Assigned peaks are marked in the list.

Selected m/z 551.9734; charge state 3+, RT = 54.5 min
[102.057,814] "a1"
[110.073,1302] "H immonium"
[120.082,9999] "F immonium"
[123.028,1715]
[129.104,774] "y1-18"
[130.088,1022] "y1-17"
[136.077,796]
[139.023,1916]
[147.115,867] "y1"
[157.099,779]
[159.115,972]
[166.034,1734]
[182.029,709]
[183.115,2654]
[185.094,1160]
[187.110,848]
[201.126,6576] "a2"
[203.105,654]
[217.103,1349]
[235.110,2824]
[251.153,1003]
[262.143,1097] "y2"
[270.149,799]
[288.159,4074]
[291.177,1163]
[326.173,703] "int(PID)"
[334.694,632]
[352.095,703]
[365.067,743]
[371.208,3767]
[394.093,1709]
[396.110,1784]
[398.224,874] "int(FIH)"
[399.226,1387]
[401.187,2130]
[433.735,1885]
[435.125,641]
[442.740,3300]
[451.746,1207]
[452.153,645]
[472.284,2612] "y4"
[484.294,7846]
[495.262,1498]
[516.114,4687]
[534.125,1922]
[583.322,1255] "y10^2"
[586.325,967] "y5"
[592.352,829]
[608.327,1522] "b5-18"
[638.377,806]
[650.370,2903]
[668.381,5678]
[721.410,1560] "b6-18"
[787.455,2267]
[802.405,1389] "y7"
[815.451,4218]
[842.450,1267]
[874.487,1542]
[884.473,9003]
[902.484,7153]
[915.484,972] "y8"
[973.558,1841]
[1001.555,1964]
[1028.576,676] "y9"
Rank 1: EVFIHLLSENPIDK
Assignment confidence: almost certain, 99%
Alternatives: none
Modified residues: none; Explained intensity: 26%; Bond coverage: 8 of 13; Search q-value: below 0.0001; Precursor neutral mass: 1652.898 Da; Stretches of unproven order: E1-I4, S8-E9, P11-I12

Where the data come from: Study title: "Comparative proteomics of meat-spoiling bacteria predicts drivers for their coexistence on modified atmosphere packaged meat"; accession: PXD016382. The proteins had been digested by trypsin. How were the spectra acquired? On Q Exactive HF-X, using HCD.